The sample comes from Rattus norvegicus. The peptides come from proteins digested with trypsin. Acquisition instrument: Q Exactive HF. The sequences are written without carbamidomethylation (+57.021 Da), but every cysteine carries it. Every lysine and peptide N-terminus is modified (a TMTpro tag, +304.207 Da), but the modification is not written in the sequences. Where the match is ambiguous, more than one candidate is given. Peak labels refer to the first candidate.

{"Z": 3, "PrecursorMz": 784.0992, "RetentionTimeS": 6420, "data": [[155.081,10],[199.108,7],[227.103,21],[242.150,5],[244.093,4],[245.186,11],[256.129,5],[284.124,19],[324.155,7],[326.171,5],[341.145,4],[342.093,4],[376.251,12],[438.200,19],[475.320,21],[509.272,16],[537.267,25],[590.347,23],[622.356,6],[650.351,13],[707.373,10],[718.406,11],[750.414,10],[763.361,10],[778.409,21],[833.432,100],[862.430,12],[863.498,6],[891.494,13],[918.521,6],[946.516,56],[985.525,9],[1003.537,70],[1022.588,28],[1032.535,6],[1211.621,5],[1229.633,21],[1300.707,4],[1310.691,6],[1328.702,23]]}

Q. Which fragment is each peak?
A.
- 245.186: y2+
- 1022.588: y10+
- 376.251: b1+
- 475.320: b2+
- 590.347: b3+
- 718.406: b4+
- 833.432: b5+
- 946.516: b6+
- 1003.537: b7+
- 1229.633: b9+
- 1328.702: b10+
- 985.525: b7-H2O+
- 1211.621: b9-H2O+
- 1310.691: b10-H2O+
- 918.521: a6+
- 1300.707: a10+
- 155.081: internal GP
- 199.108: internal PE-CO
- 227.103: internal PE
- 242.150: internal LGA
- 244.093: internal DQ
- 284.124: internal GPE
- 324.155: internal PPE
- 326.171: internal PEV
- 341.145: internal PEN
- 438.200: internal PPEN
- 537.267: internal PPENV
- 650.351: internal PPENVL

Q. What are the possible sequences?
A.
- AVDQDLGPEVPPENVLGALL (prob. 99%)